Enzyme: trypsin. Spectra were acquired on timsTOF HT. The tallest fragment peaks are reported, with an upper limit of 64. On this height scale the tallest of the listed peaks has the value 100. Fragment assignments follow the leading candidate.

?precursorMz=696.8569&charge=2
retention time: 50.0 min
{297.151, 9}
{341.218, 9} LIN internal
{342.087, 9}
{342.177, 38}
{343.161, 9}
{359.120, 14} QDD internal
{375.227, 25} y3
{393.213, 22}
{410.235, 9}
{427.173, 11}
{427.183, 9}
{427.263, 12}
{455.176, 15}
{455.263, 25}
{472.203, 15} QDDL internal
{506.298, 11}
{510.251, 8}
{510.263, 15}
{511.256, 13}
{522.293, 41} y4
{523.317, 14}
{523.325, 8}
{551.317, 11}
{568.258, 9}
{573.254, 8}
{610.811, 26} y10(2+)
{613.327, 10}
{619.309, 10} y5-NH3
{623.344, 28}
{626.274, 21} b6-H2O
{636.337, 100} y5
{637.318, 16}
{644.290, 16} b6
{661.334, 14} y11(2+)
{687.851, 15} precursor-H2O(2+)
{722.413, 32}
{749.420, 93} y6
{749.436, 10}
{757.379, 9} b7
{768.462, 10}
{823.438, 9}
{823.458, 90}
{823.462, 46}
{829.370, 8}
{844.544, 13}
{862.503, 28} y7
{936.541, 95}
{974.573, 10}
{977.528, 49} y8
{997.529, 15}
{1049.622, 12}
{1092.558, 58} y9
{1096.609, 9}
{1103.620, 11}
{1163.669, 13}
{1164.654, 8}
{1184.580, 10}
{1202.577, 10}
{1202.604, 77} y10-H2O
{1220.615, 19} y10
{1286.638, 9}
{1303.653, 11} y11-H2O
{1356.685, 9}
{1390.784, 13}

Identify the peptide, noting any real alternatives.
ATQDDLINFLDK (confidence 99%)
Likely also present: LNNLITVIYAEK, 2+, precursor 695.90. Ions: b3 342.177 | b4 455.263 | y5 623.344 | y6 722.413 | b7 768.462 | y7 823.458 | y8 936.541 | y9 1049.622 | y10 1163.669